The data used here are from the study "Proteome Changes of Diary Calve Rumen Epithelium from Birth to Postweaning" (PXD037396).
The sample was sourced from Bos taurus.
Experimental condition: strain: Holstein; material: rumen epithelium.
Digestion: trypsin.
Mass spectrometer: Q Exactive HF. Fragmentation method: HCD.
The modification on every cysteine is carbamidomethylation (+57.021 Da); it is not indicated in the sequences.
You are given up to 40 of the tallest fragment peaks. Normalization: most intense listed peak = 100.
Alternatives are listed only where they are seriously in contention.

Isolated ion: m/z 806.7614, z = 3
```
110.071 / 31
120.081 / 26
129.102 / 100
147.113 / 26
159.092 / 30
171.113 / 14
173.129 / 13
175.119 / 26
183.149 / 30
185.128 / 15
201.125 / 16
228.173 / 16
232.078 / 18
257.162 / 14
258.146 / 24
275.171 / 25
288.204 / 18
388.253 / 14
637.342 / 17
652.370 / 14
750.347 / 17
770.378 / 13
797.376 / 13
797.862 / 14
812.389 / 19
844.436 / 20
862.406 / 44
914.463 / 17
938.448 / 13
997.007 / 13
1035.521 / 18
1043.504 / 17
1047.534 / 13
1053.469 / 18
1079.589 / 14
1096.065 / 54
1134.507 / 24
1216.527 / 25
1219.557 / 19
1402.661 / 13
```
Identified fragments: 120.08 (imm F) | 129.10 (y1-H2O) | 147.11 (y1) | 228.17 (b2) | 257.16 (y2-H2O) | 258.15 (y2-NH3) | 275.17 (y2) | 388.25 (y3) | 652.37 (y5) | 914.46 (y7) | 997.01 (y16(2+)) | 1043.50 (y8) | 1047.53 (y17(2+)) | 1096.07 (y18(2+))
Likeliest peptide: KVPTVSRPYSFIEFDTYIQK
Conf.: 90%
PTMs: none
Explained intensity: 42%
Bonds covered: 9 of 19
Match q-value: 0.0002
Precursor neutral mass: 2417.262 Da
Residues the ladder does not order: K1-V2, V5-I12, F14-D15, T16-Y17